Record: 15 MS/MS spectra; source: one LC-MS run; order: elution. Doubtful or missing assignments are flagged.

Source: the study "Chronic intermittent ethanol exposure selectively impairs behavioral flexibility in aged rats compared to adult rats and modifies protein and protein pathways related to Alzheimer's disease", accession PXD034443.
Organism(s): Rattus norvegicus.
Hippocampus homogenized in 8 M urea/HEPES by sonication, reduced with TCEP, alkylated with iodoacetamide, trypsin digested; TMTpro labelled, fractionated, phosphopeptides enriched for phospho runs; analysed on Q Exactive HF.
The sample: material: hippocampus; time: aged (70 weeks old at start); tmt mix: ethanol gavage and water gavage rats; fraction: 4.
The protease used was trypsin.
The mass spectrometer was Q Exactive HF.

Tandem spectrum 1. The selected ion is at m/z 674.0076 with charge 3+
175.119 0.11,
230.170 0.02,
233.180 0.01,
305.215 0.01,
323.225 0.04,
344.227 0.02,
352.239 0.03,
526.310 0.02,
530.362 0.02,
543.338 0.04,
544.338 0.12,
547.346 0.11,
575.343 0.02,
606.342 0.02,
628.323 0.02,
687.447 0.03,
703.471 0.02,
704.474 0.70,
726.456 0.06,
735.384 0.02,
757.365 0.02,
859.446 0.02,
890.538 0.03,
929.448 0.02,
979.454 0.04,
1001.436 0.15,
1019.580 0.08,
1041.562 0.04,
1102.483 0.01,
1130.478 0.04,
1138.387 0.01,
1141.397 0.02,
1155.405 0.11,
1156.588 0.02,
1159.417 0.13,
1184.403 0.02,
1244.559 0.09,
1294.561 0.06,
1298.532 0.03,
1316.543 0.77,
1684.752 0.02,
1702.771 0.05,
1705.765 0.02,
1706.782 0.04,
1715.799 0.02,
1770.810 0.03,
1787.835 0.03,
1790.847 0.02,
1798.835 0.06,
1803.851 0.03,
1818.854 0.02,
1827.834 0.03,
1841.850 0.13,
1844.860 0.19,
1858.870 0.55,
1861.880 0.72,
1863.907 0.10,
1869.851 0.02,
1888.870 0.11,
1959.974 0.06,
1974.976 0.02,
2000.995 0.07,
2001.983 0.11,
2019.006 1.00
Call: [+304.2071]-TAEEEDEADPK[+304.2071]R with a sodium ion in place of a proton (+21.982 Da); the site is not settled
Confidence in the match: 90%
Precursor neutral mass: 2019.001 Da
Identified fragments: y1 = 175.119; whole tag = 305.215; y3-NH3++ = 344.227; b3 = 606.342; y3-NH3 = 687.447; y3 = 704.474; b4 = 735.384; y5 = 890.538; b6 = 1001.436; y6 = 1019.580; a7 = 1102.483; b7 = 1130.478; y7 = 1156.588; b9-H2O = 1298.532; b9 = 1316.543

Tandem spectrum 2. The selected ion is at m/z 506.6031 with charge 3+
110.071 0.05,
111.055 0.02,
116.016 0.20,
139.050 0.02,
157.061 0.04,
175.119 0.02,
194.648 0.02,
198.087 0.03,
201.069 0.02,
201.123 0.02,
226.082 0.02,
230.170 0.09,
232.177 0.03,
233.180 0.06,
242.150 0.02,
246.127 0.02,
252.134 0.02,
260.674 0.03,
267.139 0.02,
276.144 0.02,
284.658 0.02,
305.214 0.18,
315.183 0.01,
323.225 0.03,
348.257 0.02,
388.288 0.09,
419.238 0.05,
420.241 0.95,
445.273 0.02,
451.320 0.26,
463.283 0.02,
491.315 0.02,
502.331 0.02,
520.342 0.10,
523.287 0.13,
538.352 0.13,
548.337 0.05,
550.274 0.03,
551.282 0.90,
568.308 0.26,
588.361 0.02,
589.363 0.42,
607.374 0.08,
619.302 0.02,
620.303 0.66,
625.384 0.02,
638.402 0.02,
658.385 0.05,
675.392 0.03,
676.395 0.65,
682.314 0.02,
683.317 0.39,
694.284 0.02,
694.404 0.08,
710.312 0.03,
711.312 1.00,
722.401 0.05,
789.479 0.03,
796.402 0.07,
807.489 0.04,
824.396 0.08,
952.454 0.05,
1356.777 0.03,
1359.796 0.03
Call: not identified
Precursor neutral mass: 1516.787 Da

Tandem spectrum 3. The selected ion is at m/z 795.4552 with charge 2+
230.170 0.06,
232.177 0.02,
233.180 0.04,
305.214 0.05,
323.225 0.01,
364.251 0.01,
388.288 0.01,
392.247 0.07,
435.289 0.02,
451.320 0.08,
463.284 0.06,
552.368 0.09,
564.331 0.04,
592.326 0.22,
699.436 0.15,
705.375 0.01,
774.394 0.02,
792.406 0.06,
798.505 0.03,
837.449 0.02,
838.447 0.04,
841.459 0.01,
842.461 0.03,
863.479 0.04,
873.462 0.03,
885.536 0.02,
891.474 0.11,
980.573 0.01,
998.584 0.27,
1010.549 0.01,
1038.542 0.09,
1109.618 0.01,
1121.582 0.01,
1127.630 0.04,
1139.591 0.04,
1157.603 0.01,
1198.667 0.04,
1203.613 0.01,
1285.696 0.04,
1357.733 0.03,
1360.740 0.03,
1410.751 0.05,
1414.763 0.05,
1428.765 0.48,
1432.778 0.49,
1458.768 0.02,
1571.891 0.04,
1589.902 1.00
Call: [+304.2071]-SAEP[+15.9949]SVFTK[+304.2071]
Confidence in the match: 90%
Theoretical neutral mass: 1588.8958 Da; Precursor mass error: +0.0 ppm; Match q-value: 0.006; Precursor neutral mass: 1588.896 Da
Identified fragments: whole tag = 305.214; a1 = 364.251; b1 = 392.247; a2 = 435.289; y1 = 451.320; b2 = 463.284; y2 = 552.368; a3 = 564.331; b3 = 592.326; y3 = 699.436; b4 = 705.375; b5-H2O = 774.394; b5 = 792.406; y4 = 798.505; a6 = 863.479; b6-H2O = 873.462; y5 = 885.536; b6 = 891.474; y6-H2O = 980.573; y6 = 998.584; a7 = 1010.549; b7 = 1038.542; y7-H2O = 1109.618; b8-H2O = 1121.582; y7 = 1127.630; b8 = 1139.591; y8 = 1198.667; precursor = 1589.902

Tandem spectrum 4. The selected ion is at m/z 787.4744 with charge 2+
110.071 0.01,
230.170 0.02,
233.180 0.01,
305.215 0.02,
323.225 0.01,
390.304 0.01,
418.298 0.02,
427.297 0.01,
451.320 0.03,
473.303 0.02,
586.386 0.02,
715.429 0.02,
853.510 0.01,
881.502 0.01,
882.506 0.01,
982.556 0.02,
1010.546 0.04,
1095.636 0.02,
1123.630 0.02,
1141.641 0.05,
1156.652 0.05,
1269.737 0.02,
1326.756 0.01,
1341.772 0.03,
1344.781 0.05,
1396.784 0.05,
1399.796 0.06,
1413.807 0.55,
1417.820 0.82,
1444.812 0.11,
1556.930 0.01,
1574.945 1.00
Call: [+304.2071]-IAQLEEIK[+304.2071] with a sodium ion in place of a proton (+21.982 Da); the site is not settled
Confidence in the match: 40%
Precursor neutral mass: 1572.934 Da
Identified fragments: whole tag = 305.215; a1 = 390.304; b1 = 418.298; y1 = 451.320; y3 = 715.429; a6 = 982.556; b6 = 1010.546; a7 = 1095.636; b7 = 1123.630; y7 = 1156.652

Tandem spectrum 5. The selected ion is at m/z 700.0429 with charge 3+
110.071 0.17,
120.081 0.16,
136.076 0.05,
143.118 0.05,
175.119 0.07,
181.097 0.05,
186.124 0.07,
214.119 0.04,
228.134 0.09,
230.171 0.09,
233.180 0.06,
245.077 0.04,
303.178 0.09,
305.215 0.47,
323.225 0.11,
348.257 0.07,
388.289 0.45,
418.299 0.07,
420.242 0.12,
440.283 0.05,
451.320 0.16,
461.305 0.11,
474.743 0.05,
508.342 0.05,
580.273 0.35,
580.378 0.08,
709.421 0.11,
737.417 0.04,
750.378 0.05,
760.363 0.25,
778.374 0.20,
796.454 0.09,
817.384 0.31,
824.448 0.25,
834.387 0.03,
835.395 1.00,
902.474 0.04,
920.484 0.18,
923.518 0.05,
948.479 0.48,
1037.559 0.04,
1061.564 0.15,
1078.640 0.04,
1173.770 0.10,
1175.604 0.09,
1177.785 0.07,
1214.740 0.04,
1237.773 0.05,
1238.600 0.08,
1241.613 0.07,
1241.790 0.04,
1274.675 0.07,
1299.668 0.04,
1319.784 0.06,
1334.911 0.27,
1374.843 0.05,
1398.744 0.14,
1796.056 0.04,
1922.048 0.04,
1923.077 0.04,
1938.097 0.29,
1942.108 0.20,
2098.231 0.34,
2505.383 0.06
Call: [+304.2071]-DC[+57.0215]PTGILNVDE[-18.0106]FK[+304.2071]
Confidence in the match: 45%
Other candidates: [+304.2071]-DC[+57.0215]PTGILNVD[-18.0106]EFK[+304.2071], probability 25%
Precursor neutral mass: 2097.107 Da
Identified fragments, assuming the first: Imm-F = 120.081; NV-CO internal = 186.124; NV internal = 214.119; LN internal = 228.134; whole tag = 305.215; b1 = 420.242; y1 = 451.320; b2 = 580.273; y2-H2O = 580.378; y3 = 709.421; a4 = 750.378; b4-H2O = 760.363; b4 = 778.374; b5-H2O = 817.384; y4 = 824.448; b5 = 835.395; a6 = 920.484; y5 = 923.518; b6 = 948.479; y6 = 1037.559; b7 = 1061.564; b8 = 1175.604; b9 = 1274.675

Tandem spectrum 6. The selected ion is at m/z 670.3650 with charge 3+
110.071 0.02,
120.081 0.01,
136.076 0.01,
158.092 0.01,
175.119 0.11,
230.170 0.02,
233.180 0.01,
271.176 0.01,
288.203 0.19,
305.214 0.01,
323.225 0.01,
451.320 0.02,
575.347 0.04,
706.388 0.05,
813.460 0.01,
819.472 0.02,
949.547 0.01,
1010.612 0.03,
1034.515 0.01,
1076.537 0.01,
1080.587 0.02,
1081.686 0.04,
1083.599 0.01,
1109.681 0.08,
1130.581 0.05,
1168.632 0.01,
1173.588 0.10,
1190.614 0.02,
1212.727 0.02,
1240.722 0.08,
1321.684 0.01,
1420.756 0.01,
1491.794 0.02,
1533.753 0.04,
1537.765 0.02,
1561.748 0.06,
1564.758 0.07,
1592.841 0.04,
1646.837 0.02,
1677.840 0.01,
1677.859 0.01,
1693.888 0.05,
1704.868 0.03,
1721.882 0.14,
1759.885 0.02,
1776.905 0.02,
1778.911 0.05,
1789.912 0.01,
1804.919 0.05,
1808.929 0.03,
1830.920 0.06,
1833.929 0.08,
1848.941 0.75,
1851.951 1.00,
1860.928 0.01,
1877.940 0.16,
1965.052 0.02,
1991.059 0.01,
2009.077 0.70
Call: no confident match
Precursor neutral mass: 2008.073 Da

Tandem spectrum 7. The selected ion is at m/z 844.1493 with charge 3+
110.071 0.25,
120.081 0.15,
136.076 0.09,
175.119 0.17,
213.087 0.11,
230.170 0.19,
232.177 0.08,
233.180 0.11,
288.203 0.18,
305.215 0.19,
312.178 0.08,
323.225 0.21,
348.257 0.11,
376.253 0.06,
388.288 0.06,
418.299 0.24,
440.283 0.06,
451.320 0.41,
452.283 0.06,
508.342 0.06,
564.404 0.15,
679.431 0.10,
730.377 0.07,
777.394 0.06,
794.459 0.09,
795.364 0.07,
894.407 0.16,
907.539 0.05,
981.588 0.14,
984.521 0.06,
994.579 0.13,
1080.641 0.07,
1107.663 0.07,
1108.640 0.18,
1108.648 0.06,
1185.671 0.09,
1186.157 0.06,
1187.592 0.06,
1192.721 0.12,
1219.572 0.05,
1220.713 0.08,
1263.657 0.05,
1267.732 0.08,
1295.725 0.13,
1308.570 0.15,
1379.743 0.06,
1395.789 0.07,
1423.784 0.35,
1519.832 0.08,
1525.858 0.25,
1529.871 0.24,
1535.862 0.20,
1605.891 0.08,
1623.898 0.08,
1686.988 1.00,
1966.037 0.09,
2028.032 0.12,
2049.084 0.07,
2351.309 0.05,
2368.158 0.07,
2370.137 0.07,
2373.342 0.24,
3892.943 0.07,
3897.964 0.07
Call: [+304.2071]-EK[+304.2071]N[+0.9840]QWQLSLDDLK[+304.2071]
Confidence in the match: 98%
Theoretical neutral mass: 2529.4260 Da; Precursor mass error: +0.0 ppm; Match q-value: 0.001; Precursor neutral mass: 2529.426 Da
Identified fragments: whole tag = 305.215; y1 = 451.320; y2 = 564.404; y3 = 679.431; y4 = 794.459; y5 = 907.539; b3 = 981.588; y6 = 994.579; y7 = 1107.663; a5 = 1267.732; b5 = 1295.725; a6 = 1395.789; b6 = 1423.784; b7-NH3 = 1519.832; b8-H2O = 1605.891; b8 = 1623.898

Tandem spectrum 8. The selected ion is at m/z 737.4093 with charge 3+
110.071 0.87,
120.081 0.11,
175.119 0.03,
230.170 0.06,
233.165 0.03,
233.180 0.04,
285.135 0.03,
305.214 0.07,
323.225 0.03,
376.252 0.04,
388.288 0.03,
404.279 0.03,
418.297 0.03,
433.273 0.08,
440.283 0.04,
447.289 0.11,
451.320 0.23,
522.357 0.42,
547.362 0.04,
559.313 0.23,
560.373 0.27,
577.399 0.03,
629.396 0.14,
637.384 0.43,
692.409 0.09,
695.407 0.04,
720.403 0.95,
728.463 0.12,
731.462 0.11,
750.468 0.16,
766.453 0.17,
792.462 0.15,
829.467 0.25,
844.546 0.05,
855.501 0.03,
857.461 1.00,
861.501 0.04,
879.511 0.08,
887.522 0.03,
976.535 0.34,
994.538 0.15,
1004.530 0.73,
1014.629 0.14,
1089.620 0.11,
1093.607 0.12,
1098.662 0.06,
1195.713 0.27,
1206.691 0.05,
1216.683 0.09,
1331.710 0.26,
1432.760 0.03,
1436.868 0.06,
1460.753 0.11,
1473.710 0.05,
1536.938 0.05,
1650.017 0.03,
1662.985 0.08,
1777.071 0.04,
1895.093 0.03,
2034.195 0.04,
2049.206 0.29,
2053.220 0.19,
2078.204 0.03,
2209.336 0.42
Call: [+304.2071]-AALC[+57.0215]HFIVDELN[+0.9840]AK[+304.2071]
Confidence in the match: 99%
Theoretical neutral mass: 2209.2062 Da; Precursor mass error: -0.1 ppm; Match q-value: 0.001; Precursor neutral mass: 2209.206 Da
Identified fragments: Imm-H = 110.071; Imm-F = 120.081; HF internal = 285.135; whole tag = 305.214; b1 = 376.252; b2 = 447.289; y1 = 451.320; y2 = 522.357; b7++ = 559.313; b3 = 560.373; y3 = 637.384; a4 = 692.409; b4 = 720.403; y4 = 750.468; a5 = 829.467; b5 = 857.461; y5-H2O = 861.501; y5 = 879.511; y6-H2O = 976.535; y6 = 994.538; b6 = 1004.530; y7 = 1093.607; y8 = 1206.691; b8 = 1216.683; b9 = 1331.710; a10 = 1432.760; b10 = 1460.753

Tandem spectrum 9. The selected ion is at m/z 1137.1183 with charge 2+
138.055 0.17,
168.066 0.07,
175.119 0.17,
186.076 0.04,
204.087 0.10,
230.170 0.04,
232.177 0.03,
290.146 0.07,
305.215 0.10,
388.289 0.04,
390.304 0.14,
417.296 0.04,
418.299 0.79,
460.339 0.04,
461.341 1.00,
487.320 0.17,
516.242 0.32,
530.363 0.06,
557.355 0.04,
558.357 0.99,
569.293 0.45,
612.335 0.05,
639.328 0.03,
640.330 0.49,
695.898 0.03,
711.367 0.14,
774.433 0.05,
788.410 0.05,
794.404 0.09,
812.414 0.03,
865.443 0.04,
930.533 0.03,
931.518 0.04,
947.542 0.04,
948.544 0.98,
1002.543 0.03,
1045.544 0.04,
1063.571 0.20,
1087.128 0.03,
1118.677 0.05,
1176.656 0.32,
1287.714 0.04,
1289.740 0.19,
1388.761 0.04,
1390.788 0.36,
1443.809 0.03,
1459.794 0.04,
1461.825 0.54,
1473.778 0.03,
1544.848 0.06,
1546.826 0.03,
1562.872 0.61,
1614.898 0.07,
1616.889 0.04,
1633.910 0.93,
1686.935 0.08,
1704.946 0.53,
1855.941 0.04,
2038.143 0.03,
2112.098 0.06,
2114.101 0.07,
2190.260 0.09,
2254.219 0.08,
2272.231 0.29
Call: [+304.2071]-LC[+47.9847]AATATILDK[+304.2071]PEDR
Confidence in the match: 90%
Theoretical neutral mass: 2272.2230 Da; Precursor mass error: -0.4 ppm; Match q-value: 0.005; Precursor neutral mass: 2272.222 Da
Identified fragments: y1 = 175.119; y2 = 290.146; whole tag = 305.215; a1 = 390.304; b1 = 418.299; y4 = 516.242; K[+304.2071]P internal = 530.363; b2 = 569.293; a3 = 612.335; b3 = 640.330; y9++ = 695.898; b4 = 711.367; DK[+304.2071]PE internal = 774.433; b5-H2O = 794.404; b5 = 812.414; b6-H2O = 865.443; y5-H2O = 930.533; y5-NH3 = 931.518; y5 = 948.544; y6 = 1063.571; y7 = 1176.656; y8 = 1289.740; y9 = 1390.788; y10-H2O = 1443.809; y10 = 1461.825; y11 = 1562.872; y12-NH3 = 1616.889; y12 = 1633.910; y13-H2O = 1686.935; y13 = 1704.946; y14 = 1855.941

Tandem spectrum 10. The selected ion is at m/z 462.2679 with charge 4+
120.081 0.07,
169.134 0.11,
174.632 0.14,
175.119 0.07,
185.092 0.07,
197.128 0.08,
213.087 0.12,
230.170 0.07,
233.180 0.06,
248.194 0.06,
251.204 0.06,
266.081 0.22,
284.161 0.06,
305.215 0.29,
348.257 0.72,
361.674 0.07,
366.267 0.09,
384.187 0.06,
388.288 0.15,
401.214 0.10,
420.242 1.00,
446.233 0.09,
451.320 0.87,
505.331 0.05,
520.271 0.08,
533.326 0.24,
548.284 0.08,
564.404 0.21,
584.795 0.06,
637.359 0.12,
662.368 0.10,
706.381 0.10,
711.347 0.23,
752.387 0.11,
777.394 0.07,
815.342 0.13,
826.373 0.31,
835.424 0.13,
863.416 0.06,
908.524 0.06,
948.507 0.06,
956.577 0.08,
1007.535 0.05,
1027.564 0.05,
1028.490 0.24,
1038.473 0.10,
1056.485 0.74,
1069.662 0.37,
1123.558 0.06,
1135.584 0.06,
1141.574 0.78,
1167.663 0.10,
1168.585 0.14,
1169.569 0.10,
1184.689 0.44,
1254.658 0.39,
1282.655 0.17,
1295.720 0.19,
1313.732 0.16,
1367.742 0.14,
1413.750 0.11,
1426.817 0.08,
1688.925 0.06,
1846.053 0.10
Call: unidentified
Precursor neutral mass: 1845.042 Da

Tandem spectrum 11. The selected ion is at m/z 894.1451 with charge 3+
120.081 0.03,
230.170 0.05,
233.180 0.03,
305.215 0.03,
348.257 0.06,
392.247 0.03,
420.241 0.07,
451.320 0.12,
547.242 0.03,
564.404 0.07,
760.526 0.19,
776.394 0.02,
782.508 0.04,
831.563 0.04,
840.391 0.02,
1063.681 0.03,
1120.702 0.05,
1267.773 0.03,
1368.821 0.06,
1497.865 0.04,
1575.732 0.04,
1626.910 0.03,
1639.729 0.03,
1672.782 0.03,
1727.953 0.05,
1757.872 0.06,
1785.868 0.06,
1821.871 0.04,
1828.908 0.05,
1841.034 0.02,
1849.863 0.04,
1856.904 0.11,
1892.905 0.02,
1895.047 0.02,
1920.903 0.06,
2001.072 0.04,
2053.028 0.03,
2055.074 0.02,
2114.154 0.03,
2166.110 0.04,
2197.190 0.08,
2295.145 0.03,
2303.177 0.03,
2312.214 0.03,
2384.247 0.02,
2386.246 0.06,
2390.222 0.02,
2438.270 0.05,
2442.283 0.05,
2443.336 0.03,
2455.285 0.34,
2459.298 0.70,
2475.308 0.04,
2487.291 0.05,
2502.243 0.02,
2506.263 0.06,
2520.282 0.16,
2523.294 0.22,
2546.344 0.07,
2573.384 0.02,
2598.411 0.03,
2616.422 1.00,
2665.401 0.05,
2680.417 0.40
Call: no confident match
Precursor neutral mass: 2679.413 Da

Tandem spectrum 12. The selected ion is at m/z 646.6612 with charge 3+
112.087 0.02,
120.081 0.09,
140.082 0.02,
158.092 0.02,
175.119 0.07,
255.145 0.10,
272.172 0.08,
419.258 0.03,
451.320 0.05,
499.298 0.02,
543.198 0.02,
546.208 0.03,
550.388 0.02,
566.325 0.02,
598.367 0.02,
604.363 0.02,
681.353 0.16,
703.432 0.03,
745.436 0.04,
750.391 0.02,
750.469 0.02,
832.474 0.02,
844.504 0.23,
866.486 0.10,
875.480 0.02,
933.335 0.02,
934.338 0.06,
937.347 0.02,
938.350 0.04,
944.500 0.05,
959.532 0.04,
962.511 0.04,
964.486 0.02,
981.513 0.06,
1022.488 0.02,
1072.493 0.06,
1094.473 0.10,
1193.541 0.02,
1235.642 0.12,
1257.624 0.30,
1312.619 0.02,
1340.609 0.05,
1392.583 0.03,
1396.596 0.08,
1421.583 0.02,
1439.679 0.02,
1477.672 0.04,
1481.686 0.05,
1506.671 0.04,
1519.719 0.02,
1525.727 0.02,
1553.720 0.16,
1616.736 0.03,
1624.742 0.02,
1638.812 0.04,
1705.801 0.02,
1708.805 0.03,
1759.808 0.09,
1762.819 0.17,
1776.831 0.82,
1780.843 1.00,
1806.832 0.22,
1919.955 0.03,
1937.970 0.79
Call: [+304.2071]-NFDFEDVFVNIPR plus a sodium ion in place of a proton (+21.982 Da), site not determined
Confidence in the match: 90%
Precursor neutral mass: 1936.962 Da
Identified fragments: Imm-R-NH3 = 112.087; Imm-F = 120.081; y1-NH3 = 158.092; y1 = 175.119; y2-NH3 = 255.145; y2 = 272.172; b1 = 419.258; y4 = 499.298; b2 = 566.325; y5 = 598.367; b3 = 681.353; y6 = 745.436; y7 = 844.504; y8-NH3 = 964.486; y8 = 981.513; b6 = 1094.473; b7 = 1193.541; y10 = 1257.624; a8 = 1312.619; b8 = 1340.609; b9 = 1439.679; y12 = 1519.719; a10 = 1525.727; b10 = 1553.720; precursor = 1937.970

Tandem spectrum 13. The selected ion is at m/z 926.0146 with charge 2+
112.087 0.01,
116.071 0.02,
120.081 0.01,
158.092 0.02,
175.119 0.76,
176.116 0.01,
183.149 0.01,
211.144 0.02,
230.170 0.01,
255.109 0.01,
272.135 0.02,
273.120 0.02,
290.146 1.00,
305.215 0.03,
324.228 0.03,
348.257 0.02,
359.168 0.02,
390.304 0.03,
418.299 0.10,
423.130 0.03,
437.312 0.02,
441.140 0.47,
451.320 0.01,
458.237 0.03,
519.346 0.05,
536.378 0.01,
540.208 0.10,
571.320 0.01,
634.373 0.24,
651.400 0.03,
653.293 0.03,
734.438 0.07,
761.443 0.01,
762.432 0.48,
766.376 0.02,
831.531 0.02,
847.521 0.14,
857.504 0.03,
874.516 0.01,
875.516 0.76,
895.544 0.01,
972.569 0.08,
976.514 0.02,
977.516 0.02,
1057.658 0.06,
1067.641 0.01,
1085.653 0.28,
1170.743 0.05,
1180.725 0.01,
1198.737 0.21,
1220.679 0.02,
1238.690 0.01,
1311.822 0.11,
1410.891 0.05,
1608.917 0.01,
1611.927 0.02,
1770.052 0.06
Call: [+304.2071]-LTDQLPLIIVC[+47.9847]DR
Confidence in the match: 90%
Theoretical neutral mass: 1850.0144 Da; Precursor mass error: +0.1 ppm; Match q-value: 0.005; Precursor neutral mass: 1850.015 Da
Identified fragments: Imm-R-NH3 = 112.087; y1-NH3 = 158.092; y1 = 175.119; LP-CO internal = 183.149; LP internal = 211.144; y2-H2O = 272.135; y2-NH3 = 273.120; y2 = 290.146; whole tag = 305.215; LPL internal = 324.228; a1 = 390.304; b1 = 418.299; y3-H2O = 423.130; LPLI internal = 437.312; y3 = 441.140; b2 = 519.346; PLIIV internal = 536.378; y4 = 540.208; b3 = 634.373; y5 = 653.293; a4 = 734.438; b4 = 762.432; y6 = 766.376; a5 = 847.521; b5-H2O = 857.504; b5 = 875.516; b6 = 972.569; y8 = 976.514; a7 = 1057.658; b7-H2O = 1067.641; b7 = 1085.653; a8 = 1170.743; b8-H2O = 1180.725; b8 = 1198.737; b9 = 1311.822; b10 = 1410.891

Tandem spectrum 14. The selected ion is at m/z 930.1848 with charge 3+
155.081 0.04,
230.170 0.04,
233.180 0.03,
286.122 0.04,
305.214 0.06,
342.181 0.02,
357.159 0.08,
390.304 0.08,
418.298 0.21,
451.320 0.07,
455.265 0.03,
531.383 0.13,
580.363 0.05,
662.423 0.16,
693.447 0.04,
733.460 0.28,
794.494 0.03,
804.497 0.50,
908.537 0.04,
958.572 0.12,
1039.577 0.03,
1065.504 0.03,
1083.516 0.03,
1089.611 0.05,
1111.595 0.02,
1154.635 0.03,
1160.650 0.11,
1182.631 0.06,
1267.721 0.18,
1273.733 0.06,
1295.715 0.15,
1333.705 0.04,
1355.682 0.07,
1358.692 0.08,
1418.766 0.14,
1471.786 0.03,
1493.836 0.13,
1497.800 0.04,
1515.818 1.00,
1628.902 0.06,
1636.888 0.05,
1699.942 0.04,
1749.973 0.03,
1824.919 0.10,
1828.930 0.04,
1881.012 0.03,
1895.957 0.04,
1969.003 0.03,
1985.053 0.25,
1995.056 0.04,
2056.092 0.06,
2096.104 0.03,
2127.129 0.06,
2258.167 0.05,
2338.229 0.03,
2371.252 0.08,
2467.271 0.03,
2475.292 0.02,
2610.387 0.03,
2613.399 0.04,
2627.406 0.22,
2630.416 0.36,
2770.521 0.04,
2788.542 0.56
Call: unknown
Precursor neutral mass: 2787.533 Da

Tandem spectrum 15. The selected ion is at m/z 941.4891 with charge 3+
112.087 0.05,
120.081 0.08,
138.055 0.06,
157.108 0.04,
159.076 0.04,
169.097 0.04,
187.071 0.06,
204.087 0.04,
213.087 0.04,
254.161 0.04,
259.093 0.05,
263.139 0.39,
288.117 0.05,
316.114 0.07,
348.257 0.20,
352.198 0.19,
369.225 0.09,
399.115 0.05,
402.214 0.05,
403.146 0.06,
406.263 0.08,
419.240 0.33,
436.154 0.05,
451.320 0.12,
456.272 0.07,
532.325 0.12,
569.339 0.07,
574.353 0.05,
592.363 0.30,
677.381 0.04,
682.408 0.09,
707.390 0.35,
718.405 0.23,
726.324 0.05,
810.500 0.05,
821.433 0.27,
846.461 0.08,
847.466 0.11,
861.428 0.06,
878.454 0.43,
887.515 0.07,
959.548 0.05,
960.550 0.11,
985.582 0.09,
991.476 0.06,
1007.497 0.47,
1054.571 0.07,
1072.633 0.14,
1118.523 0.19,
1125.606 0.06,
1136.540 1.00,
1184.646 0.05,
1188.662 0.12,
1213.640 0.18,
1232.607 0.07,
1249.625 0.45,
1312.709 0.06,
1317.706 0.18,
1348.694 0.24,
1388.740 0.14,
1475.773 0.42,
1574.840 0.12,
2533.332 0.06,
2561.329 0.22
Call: [+304.2071]-TSVDNGEELVSAEDLLQWLRPF
Confidence in the match: 99%
Theoretical neutral mass: 2821.4459 Da; Precursor mass error: -0.1 ppm; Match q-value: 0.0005; Precursor neutral mass: 2821.445 Da
Identified fragments: Imm-R-NH3 = 112.087; Imm-F = 120.081; SA internal = 159.076; GE internal = 187.071; RP internal = 254.161; EE internal = 259.093; y2 = 263.139; SAE internal = 288.117; GEE internal = 316.114; y3-NH3 = 402.214; SAED internal = 403.146; b1 = 406.263; y3 = 419.240; WLR internal = 456.272; y4 = 532.325; b3-H2O = 574.353; b3 = 592.363; b4 = 707.390; y5 = 718.405; b5 = 821.433; y6 = 846.461; b6-NH3 = 861.428; b6 = 878.454; y7 = 959.548; b7 = 1007.497; y8 = 1072.633; b8-H2O = 1118.523; b8 = 1136.540; b9-NH3 = 1232.607; b9 = 1249.625; b10 = 1348.694